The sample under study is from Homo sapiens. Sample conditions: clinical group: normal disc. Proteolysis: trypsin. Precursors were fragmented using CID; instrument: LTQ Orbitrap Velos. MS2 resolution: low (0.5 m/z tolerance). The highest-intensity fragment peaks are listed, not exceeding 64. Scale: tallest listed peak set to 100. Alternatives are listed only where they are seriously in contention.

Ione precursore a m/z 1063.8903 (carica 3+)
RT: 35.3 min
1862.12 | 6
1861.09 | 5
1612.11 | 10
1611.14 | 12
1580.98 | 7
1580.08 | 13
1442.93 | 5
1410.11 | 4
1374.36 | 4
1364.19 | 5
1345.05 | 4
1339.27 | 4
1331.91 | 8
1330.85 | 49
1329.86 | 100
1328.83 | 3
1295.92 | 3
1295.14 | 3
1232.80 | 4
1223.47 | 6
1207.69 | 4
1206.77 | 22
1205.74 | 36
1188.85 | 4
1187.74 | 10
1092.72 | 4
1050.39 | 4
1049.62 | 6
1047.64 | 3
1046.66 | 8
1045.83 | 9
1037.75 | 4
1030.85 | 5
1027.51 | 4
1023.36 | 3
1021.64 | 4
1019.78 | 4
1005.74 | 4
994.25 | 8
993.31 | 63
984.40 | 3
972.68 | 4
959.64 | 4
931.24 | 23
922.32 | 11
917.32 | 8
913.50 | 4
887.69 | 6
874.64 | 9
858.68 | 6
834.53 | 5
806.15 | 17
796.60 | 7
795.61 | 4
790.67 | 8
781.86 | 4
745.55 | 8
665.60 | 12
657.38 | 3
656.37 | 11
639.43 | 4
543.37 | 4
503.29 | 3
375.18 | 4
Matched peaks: y12 2+ (665.60); y6 (745.55); b14 2+ (790.67); y15 2+ (806.15); y7 (858.68); b16 2+ (874.64); y16 2+ (887.69); b17-H2O 2+ (922.32); b17 2+ (931.24); y8 (959.64); y18 2+ (993.31); b9 (1005.74); b19 2+ (1023.36); y9 (1030.85); y19 2+ (1049.62); b10 (1092.72); b11-H2O (1187.74); b11-H2O M+1 (1188.85); b11 (1205.74); b23 2+ (1223.47); y11 (1232.80); y12 (1329.86); y12 M+1 (1330.85); y25 2+ (1410.11); y13 (1442.93); b14 (1580.08); b14 M+1 (1580.98); y15 (1611.14); y15 M+1 (1612.11); b17 (1861.09); b17 M+1 (1862.12)
Proposed peptide: VNSAYQDKVSLPNYPAIPSDATLE(me)VQSLR
P(correct): 0.85
Chemical formula: C141H225N37O47 | Monoisotopic mass: 3188.6354 Da | Precursor error: +4.3 ppm | Matched intensity: 72% | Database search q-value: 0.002 | Observed mass: 3188.649 Da